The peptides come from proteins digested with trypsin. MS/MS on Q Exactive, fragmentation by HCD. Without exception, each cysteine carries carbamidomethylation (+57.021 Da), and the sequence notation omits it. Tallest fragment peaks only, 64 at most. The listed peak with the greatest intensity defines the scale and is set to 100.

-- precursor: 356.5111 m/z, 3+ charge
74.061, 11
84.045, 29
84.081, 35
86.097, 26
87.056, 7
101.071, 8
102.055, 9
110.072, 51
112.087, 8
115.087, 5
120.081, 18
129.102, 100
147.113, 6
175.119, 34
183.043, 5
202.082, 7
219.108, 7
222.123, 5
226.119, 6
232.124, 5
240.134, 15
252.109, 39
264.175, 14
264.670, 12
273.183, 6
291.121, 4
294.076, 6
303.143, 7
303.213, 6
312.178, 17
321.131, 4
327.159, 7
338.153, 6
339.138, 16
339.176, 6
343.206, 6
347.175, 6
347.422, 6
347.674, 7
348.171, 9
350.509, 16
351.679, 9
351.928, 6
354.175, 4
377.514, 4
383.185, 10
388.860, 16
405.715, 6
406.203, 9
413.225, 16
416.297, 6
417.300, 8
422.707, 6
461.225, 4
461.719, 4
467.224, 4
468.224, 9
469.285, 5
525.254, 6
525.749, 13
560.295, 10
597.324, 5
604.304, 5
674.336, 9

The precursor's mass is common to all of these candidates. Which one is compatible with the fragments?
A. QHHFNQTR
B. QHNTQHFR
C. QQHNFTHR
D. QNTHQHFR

QQHNFTHR, choice C.

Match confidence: secure, 99%
Fragment assignments:
74.061 → Imm-T
84.045 → Imm-Q-NH3
87.056 → Imm-N
101.071 → a1
110.072 → Imm-H
112.087 → Imm-R-NH3
120.081 → Imm-F
175.119 → y1
312.178 → y2
350.509 → p-H2O^3
406.203 → y6^2
413.225 → y3
461.225 → y7-H2O^2
461.719 → y7-NH3^2
560.295 → y4
674.336 → y5